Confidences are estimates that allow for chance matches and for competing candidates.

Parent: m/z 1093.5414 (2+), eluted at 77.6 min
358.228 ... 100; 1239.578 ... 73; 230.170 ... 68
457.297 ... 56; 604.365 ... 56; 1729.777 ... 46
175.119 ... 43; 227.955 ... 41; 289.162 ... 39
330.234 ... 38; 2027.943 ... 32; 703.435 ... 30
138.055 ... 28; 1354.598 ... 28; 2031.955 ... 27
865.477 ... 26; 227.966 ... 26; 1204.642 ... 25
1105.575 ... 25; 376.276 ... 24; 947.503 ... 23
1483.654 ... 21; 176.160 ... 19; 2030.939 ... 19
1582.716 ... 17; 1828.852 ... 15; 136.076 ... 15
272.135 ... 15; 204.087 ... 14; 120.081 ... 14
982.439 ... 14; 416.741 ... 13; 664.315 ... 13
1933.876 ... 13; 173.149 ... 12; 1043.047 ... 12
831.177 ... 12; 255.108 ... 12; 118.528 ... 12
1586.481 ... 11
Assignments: 175.119 = y1 | 289.162 = y2 | 982.439 = y8 | 1239.578 = y11 | 1354.598 = y12 | 1483.654 = y13 | 1582.716 = y14 | 1729.777 = y15 | 1828.852 = y16 | 358.228 = b1 | 457.297 = b2 | 604.365 = b3 | 703.435 = b4 | 947.503 = b6 | 1105.575 = b8 | 1204.642 = b9 | 272.135 = y2-NH3 | 330.234 = a1 | 120.081 = imm F | 230.170 = cleaved tag
Best match: (tmt)-QVFVEDSAVFSC(cam)VAENR
Assignment confidence: 0.99
Modified residues: a TMT 6/10/11-plex tag on the N-terminus and carbamidomethylation on C12
Formula: C92[13C]4H149N24[15N]O31S
Calculated monoisotopic mass: 2185.0677 Da
Matched intensity: 66%
Cleavages seen: 10 of 16
Neutral mass: 2185.068 Da
Residues whose order the peaks leave open: S7-A8, F10-E15

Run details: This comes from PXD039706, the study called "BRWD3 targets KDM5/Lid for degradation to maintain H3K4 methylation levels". The sample was obtained from Drosophila melanogaster. Sample conditions: material: embryos; time: 18-24 h after egg laying; extract: anti-HA immunoprecipitation; mixed conditions: BRWD3-HA IP and Oregon-R control IP, 3 replicates each. The peptides come from proteins digested with trypsin. The measurements used Orbitrap Fusion as the mass spectrometer and HCD for fragmentation.